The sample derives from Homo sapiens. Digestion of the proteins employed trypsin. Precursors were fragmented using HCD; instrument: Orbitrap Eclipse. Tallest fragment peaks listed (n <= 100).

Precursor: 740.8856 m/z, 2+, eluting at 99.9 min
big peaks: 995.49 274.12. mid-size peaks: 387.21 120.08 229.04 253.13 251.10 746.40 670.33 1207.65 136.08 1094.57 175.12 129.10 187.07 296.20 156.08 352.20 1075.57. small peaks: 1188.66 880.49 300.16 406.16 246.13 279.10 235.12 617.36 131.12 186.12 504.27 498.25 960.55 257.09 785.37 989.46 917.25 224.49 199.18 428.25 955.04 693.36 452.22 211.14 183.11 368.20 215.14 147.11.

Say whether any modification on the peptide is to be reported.
Yes, record carbamidomethylation on C2.

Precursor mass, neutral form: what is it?
With 1.00728 as the proton mass, (m/z − 1.00728) × 2 = 1479.757 Da.

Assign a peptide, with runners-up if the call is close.
IC[+57.0215]LVPLDAFNYR
Conf.: high

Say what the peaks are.
y1+ +R 175.12; y5+ 670.33; y8+ +PLD 995.49; y8++ 498.25; y10+ +LV 1207.65; b2+ +IC[+57.0215] 274.12; b3+ +L 387.21; a2+ 246.13; int DA 187.07; int PL 211.14; int LDA 300.16; imm F 120.08; imm Y 136.08
Another precursor seems to contribute: DYFEEYGKIDTIEIITDR/3 at m/z 740.69, with b2+ 279.10; y4+ 504.27; y5+ 617.36; y6+ 746.40; y9+ 1075.57